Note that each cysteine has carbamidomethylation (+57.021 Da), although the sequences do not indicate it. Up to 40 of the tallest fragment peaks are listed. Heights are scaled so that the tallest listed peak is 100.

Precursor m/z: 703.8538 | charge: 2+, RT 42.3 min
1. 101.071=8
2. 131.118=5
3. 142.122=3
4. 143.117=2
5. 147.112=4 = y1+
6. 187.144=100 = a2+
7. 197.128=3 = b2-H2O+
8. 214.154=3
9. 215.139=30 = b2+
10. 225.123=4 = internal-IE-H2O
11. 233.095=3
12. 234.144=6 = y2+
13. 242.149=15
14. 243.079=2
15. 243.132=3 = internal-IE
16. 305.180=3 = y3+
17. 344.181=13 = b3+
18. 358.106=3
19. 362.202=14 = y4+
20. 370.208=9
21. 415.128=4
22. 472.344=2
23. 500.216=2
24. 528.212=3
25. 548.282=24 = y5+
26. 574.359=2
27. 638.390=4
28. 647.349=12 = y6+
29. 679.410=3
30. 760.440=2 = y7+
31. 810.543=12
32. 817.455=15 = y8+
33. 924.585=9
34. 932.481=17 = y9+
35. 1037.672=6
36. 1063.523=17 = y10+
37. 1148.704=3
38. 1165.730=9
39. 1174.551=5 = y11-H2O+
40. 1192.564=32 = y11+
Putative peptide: TIEMDGLVWGASK
Assignment confidence: near certain, 99%
Alternative assignments: none found
Chemical formula: C62H99N15O20S
Intensity explained: 73%
Backbone bonds with an ion: 11 of 12
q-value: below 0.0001
Protein match: Elongation factor 1-beta (NEZAVI_LOCUS13767, A0A9P0HPP7)
Position in protein: 169-181
Species: Nezara viridula
Residues the ladder does not order: T1-I2
Probably mixed in: IQQINPQLLLVK (2+), giving b2+ 242.15, b3+ 370.21, y7+ 810.54, y8+ 924.59, y9+ 1037.67, y10+ 1165.73

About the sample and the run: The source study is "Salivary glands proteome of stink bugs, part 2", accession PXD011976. Sample organism: Nezara viridula. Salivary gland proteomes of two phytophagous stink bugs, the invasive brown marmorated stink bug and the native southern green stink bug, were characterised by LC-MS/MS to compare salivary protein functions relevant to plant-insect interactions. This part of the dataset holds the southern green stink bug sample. Conditions of this sample: material: salivary glands; sex and stage: mature female; extract: soluble protein extract, trypsin digest. Peptides were generated by digestion with trypsin. The mass spectrometer was Q Exactive Plus.